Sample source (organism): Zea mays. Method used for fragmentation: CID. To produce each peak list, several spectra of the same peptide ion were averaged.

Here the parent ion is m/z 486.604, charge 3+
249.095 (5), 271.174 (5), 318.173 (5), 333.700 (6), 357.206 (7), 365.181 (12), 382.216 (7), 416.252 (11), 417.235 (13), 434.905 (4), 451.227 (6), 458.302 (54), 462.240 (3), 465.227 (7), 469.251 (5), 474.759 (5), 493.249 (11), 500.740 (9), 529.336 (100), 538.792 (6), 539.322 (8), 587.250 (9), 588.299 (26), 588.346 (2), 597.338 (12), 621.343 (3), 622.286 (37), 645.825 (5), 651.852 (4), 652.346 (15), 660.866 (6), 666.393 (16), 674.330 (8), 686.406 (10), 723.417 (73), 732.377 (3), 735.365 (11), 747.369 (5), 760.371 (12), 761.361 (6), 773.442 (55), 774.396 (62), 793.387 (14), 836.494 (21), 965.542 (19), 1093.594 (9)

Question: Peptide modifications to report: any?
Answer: No modification to report.

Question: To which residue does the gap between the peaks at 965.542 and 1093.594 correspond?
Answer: The step is 128.052; glutamine (Q) has residue mass 128.059 and matches it.

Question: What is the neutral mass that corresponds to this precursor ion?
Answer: A neutral mass of 1456.790 Da follows from (m/z − 1.00728) × 3.

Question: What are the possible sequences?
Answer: HQVQELGHAGLLR, 99%

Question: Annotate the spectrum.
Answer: 529.336: y5, 723.417: y7, 458.302: y4, 622.286: b5, 836.494: y8, 965.542: y9, 666.393: y6, 652.346: y12-NH3++, 365.181: b3, 735.365: b6, 493.249: b4, 1093.594: y10, 500.740: b9++, 465.227: b8++, 660.866: y12++, 538.792: y10-NH3++, 333.700: y6++, 271.174: y2-NH3, 249.095: b2-NH3, 474.759: y9-NH3++, 651.852: y12-H2O++